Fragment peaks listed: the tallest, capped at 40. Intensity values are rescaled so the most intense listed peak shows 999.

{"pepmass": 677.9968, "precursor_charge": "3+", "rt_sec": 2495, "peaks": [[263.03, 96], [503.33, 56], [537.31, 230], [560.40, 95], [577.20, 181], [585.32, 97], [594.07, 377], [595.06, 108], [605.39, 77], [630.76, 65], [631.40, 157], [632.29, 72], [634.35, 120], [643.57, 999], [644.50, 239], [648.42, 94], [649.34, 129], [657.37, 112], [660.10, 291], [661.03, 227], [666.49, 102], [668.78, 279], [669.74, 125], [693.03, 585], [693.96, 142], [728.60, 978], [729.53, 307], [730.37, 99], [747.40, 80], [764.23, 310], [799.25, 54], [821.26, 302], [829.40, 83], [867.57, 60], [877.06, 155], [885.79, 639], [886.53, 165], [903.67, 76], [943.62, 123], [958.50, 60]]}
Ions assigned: 594.07 [y11^2] | 643.57 [y12^2] | 693.03 [y13^2] | 728.60 [y14^2] | 764.23 [y15^2] | 821.26 [y16^2] | 885.79 [y17^2] | 263.03 [b2] | 577.20 [b5] | 648.42 [b6] | 747.40 [b7] | 634.35 [y12-H2O^2] | 829.40 [b8-NH3] | 537.31 [y10^2 or b10^2]
Candidate sequences:
#1 FDENAAVVINDDGNPKGTR [0.99]
Mods: none
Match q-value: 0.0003
Taxon: Butyrivibrio fibrisolvens
Precursor neutral mass: 2030.969 Da
Order not fixed by the main ion series: F1-D2, I9-R19

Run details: Proteins were cut into peptides with trypsin. Fragmentation method: CID. Low-resolution MS/MS; allow 0.5 m/z on fragment masses.